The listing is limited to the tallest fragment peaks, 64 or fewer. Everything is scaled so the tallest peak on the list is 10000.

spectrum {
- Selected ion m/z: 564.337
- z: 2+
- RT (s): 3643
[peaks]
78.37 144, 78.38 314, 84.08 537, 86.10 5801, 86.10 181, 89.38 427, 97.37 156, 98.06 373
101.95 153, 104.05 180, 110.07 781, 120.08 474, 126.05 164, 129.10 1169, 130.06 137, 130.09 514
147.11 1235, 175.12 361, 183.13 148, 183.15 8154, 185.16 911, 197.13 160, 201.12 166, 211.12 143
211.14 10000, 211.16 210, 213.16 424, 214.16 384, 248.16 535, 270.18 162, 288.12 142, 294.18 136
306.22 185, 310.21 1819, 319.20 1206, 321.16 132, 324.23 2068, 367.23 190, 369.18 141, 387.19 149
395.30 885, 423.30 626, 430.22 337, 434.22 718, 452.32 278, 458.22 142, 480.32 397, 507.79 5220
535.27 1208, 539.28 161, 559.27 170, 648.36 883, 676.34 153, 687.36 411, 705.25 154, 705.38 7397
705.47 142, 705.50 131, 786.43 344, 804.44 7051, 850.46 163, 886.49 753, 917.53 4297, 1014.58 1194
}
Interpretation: LPLVGLTDATK [almost certain, 99%]
Modifications: none
Calculated mass: 1126.6598 Da
Cleavages seen: 10 of 10
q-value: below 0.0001
Taxon: Paracoccus denitrificans
Precursor neutral mass: 1126.659 Da
Annotation: 84.08: immonium K-NH3, 86.10: immonium L/I, 129.10: y1-H2O, 130.09: y1-NH3, 147.11: y1, 183.15: a2, 185.16: int(LV-CO), 211.14: b2, 213.16: int(LV), 248.16: y2, 270.18: int(LVG), 288.12: int(TDA), 306.22: b3-H2O, 310.21: int(PLV), 319.20: y3, 324.23: b3, 367.23: int(PLVG), 387.19: int(GLTD), 395.30: a4, 423.30: b4, 434.22: y4, 452.32: a5, 480.32: b5, 507.79: y10++, 535.27: y5, 648.36: y6, 687.36: y7-H2O, 705.38: y7, 786.43: y8-H2O, 804.44: y8, 917.53: y9, 1014.58: y10

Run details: In terms of species, the sample is from Paracoccus denitrificans SD1. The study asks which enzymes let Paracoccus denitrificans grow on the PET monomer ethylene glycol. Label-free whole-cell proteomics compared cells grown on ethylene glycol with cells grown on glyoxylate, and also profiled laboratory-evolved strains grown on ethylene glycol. Sample details: material: cells. Enzymatic digestion was performed using trypsin. Instrument: Orbitrap Exploris 480; fragmentation: HCD.